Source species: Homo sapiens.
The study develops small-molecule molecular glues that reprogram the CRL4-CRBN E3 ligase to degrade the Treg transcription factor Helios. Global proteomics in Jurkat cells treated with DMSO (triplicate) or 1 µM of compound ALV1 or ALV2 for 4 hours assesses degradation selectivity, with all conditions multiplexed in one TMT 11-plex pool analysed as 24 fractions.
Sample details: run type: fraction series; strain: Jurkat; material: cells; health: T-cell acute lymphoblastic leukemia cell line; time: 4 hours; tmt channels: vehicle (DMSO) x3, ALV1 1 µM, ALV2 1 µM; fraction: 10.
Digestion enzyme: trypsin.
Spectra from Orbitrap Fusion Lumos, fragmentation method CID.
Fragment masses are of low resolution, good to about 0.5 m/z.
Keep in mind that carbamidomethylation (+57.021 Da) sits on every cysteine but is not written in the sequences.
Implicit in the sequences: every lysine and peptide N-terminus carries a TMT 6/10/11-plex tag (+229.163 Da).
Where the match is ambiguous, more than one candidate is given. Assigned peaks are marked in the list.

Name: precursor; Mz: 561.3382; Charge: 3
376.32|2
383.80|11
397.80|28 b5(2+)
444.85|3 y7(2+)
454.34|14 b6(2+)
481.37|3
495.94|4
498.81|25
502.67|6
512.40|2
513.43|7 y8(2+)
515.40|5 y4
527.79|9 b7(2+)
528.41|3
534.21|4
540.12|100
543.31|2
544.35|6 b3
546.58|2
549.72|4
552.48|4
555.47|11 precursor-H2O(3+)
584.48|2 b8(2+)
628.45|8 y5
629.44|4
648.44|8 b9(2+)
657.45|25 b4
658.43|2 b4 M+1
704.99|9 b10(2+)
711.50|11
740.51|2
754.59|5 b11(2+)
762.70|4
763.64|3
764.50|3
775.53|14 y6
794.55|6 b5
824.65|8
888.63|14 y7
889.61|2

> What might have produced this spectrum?
#1 VTNLHLM[+15.9949]LQLVR 99%

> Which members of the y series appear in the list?
y4, y5, y6, y7 and y8.

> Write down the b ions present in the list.
b3, b4, b5, b6, b7, b8, b9, b10 and b11.